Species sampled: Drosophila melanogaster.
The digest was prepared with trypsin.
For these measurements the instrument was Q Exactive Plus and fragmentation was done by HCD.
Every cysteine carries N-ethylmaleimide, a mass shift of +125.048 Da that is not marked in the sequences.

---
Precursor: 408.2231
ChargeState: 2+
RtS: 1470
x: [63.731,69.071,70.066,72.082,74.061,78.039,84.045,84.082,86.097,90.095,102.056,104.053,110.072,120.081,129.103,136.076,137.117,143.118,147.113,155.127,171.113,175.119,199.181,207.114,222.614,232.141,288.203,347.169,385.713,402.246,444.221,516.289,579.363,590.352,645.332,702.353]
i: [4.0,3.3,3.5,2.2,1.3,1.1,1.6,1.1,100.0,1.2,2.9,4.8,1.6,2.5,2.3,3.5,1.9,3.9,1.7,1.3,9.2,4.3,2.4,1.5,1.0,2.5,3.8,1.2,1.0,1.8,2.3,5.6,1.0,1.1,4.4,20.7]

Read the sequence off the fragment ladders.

The precursor has m/z 408.2231 and charge 2+, which gives a neutral mass of 814.432 Da.

The y series goes from the C-terminus, and its starting value is water plus a proton (19.018):
y1 175.119: +156.101 = R
y2 288.203: +113.084 = L/I
y3 402.246: +114.043 = N
y4 516.289: +114.043 = N
y5 645.332: +129.043 = perhaps E
y6 702.353: +57.021 = G
Difference between MH+ and the last y ion: 113.09 = L/I

The steps fix LG[129.043 Da]NNLR, where a mass stands for residues that they leave open. L is written for L/I.

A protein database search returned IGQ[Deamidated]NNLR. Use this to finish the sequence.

129.043: Q[Deamidated], 129.043 by calculation
The whole peptide comes to 814.430 Da, against 814.432 measured.

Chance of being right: 99%
Assigned peaks: 86.097 [imm L/I]; 143.118 [a2]; 171.113 [b2]; 175.119 [y1]; 288.203 [y2]; 402.246 [y3]; 516.289 [y4]; 645.332 [y5]; 702.353 [y6]